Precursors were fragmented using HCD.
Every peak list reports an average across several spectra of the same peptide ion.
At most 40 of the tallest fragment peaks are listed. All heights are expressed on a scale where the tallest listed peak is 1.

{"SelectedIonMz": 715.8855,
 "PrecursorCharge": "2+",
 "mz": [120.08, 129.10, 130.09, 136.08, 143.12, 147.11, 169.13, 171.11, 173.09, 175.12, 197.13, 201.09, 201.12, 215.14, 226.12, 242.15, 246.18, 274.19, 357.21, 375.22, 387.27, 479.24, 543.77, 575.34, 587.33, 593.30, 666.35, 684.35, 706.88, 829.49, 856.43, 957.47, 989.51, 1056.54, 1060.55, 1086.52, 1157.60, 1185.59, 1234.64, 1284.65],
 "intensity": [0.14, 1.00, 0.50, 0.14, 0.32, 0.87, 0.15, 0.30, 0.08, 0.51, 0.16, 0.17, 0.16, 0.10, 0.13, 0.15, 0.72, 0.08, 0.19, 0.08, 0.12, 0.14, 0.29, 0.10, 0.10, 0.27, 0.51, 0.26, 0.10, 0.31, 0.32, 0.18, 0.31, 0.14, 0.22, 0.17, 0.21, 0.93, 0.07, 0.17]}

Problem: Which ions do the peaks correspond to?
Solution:
mz,ion
147.11,y1
246.18,y2
375.22,y3
575.34,y5
1234.64,y11
666.35,y12^2
197.13,b2
587.33,b5
856.43,b8
957.47,b9
479.24,b9^2
1056.54,b10
1185.59,b11
593.30,b11^2
1284.65,b12
129.10,y1-H2O
130.09,y1-NH3
357.21,y3-H2O
169.13,a2
1157.60,a11
706.88,precursor-H2O^2
201.12,int TV
120.08,imm F

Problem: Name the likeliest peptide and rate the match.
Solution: VPSFRPGDTVEVK
P(correct): 99%

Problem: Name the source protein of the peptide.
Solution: Large ribosomal subunit protein bL19 (rplS, P0A7K6), residues 17 to 29.